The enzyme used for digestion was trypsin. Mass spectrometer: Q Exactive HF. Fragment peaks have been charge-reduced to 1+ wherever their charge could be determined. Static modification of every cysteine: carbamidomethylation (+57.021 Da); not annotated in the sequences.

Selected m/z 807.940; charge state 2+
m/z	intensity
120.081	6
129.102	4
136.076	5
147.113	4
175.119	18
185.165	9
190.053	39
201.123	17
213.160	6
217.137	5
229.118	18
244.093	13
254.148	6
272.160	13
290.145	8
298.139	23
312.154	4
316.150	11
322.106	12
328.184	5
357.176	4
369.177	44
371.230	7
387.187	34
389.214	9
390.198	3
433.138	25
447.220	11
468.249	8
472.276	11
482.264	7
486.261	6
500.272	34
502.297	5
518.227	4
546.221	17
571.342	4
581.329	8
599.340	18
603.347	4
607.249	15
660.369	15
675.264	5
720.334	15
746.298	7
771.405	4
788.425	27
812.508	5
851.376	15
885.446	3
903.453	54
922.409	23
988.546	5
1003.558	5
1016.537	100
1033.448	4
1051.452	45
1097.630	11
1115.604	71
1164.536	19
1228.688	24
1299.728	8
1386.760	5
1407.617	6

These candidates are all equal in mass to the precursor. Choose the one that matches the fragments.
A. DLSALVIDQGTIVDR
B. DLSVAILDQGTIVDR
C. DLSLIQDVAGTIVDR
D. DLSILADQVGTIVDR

Answer: A (DLSALVIDQGTIVDR).

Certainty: 0.99
Assigned peaks:
1016.54 y9
1115.60 y10
903.45 y8
369.18 b4-18
500.27 b5
387.19 b4
788.43 y7
1228.69 y11
298.14 b3-18
599.34 b6
229.12 b2
175.12 y1
201.12 a2
660.37 y6
272.16 int. LSA
244.09 int. DQ
472.28 a5
316.15 b3
185.17 int. LV-28
389.21 y3
581.33 b6-18
1299.73 y12
290.15 y2
371.23 int. SALV
482.26 b5-18
213.16 int. LV
254.15 int. LSA-18
502.30 y4
328.18 int. VID
1386.76 y13
771.41 y7-17
357.18 int. IDQ
571.34 a6
603.35 y5
885.45 y8-18